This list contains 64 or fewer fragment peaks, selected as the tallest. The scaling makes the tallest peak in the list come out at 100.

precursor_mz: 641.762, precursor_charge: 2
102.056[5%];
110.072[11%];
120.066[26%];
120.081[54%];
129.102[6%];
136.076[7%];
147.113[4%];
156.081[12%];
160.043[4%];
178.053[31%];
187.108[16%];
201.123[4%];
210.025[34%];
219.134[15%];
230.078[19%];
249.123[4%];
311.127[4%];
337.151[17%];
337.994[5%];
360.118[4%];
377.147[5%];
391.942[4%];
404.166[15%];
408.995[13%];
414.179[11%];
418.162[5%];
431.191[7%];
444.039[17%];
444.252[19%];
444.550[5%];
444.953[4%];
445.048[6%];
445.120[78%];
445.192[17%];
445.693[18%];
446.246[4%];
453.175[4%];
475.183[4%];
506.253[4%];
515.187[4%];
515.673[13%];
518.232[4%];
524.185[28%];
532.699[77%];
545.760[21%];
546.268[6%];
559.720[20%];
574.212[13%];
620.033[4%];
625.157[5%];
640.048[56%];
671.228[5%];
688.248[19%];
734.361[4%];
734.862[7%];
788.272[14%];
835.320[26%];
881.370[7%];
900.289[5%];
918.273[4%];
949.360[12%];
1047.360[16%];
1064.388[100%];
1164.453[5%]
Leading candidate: FEHC(+57.02)NFNDVT (secure, 99%)
Mods: carbamidomethylation on C4; Chemical formula: C55H75N15O19S; Share of listed intensity explained: 48%; Bonds covered: 7 of 9; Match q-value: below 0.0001; Source protein: CD59 glycoprotein (CD59, P13987); Protein's organism: Homo sapiens; Neutral mass: 1281.509 Da; Residues the ladder does not order: F1-H3
Labelled peaks: y_1-18 at 102.056, imm H at 110.072, y_1 at 120.066, imm F at 120.081, y_2-18 at 201.123, y_2 at 219.134, internal-ND at 230.078, a_2 at 249.123, internal-FND at 377.147, b_3 at 414.179, b_6(2+) at 418.162, b_7(2+) at 475.183, b_8-17(2+) at 524.185, b_8(2+) at 532.699, y_9-17(2+) at 559.720, b_4 at 574.212, b_5-17 at 671.228, b_5 at 688.248, b_6 at 835.320, b_7 at 949.360, b_8-17 at 1047.360, b_8 at 1064.388

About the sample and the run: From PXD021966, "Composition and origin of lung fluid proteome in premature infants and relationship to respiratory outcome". Derived from Homo sapiens. Conditions of this sample: material: tracheal aspirate; clinical group: intubated premature infant with lung injury. Cleavage enzyme: trypsin. Setup: Q Exactive, HCD.